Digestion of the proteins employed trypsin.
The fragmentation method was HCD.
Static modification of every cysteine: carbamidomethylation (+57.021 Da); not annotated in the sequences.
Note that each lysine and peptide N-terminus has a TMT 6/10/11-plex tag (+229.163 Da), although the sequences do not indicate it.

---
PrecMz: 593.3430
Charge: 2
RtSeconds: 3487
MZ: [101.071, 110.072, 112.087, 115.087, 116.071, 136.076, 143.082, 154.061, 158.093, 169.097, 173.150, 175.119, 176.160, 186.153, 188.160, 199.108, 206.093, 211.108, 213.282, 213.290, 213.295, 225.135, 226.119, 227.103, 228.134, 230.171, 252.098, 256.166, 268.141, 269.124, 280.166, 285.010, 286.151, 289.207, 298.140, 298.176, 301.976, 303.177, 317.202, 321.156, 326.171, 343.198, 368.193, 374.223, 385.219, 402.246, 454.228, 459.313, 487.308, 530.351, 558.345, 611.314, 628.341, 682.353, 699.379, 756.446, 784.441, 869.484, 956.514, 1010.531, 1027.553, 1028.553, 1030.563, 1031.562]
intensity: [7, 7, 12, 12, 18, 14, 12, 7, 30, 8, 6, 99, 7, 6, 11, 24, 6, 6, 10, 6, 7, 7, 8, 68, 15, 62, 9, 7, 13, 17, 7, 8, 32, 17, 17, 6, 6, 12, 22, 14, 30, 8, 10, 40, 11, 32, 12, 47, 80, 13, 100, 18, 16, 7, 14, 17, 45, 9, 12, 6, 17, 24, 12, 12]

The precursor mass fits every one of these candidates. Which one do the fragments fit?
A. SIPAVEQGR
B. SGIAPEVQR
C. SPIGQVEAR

Pick B, SGIAPEVQR. Matches (b and y ions) = 3 for A, 11 for B and 3 for C.

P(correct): 99%
What each peak is:
  101.071 immonium Q
  112.087 immonium R-NH3
  158.093 y_1-NH3
  169.097 internal AP
  175.119 y_1
  199.108 internal PE-CO
  227.103 internal PE
  228.134 internal VQ
  230.171 whole tag
  286.151 y_2-NH3
  289.207 a_1
  298.140 internal APE
  303.177 y_2
  317.202 b_1
  326.171 internal PEV
  374.223 b_2
  385.219 y_3-NH3
  402.246 y_3
  454.228 internal PEVQ
  459.313 a_3
  487.308 b_3
  530.351 a_4
  558.345 b_4
  611.314 y_5-NH3
  628.341 y_5
  682.353 y_6-NH3
  699.379 y_6
  756.446 a_6
  784.441 b_6
  869.484 y_8